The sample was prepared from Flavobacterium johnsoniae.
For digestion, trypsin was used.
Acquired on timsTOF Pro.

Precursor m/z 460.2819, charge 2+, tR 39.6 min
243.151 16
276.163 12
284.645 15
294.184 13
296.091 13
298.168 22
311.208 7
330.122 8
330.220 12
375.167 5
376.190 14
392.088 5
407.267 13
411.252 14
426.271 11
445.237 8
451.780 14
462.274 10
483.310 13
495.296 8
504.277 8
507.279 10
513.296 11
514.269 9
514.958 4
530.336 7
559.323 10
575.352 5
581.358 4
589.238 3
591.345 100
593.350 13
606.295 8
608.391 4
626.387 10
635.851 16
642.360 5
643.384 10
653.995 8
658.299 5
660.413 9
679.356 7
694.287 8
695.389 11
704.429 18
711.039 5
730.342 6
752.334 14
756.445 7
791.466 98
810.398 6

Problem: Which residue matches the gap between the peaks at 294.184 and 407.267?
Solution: The difference is 113.083, which corresponds to leucine or isoleucine (L/I), residue mass 113.084.

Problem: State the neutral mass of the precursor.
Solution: Neutral mass = 2 × (m/z − 1.00728) = 918.549 Da.

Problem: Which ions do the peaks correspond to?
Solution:
294.18	y2
407.27	y3
591.35	y5
704.43	y6
791.47	y7
426.27	b4
513.30	b5
626.39	b6
311.21	b3-H2O
495.30	b5-H2O
451.78	precursor-NH3++

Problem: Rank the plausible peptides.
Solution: KSIPSLFK
Est. probability: 0.99